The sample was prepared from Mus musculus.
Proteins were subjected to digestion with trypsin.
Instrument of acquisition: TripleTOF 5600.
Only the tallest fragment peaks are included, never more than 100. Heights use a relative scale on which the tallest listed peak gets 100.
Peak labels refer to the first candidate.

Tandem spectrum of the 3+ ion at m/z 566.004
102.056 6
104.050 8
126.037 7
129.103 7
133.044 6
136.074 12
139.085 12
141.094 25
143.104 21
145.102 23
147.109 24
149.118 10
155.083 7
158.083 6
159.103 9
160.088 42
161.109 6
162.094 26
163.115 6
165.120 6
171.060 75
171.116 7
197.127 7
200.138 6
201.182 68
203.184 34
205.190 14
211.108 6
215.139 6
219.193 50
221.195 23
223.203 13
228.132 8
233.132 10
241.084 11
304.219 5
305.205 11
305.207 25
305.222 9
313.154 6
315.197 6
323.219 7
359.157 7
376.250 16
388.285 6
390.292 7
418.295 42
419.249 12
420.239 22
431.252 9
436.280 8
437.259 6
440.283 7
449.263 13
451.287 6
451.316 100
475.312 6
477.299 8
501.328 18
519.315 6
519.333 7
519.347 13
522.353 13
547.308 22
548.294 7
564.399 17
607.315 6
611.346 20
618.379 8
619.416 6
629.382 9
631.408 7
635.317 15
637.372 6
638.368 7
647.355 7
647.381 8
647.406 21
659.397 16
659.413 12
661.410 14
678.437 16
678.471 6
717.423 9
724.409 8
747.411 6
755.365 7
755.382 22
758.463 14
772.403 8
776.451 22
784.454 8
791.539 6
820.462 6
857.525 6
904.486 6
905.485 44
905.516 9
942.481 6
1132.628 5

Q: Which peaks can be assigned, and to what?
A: 451.316 [y1]; 564.399 [y2]; 678.437 [y3]; 791.539 [y4]; 418.295 [b1]; 519.347 [b2]; 647.406 [b3]; 776.451 [b4]; 905.485 [b5]; 1132.628 [b7]; 661.410 [y3-NH3]; 501.328 [b2-H2O]; 629.382 [b3-H2O]; 619.416 [a3]; 359.157 [TQE internal]; 102.056 [immonium E]

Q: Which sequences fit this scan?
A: (+304.21)-LTQEEINLK(+304.21)
Confidence: 0.99

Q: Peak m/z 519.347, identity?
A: The m/z 519.347 peak is b2, meaning the first 2 residues (LT), charge 1+.

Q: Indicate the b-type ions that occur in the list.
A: b1, b2, b3, b4, b5 and b7.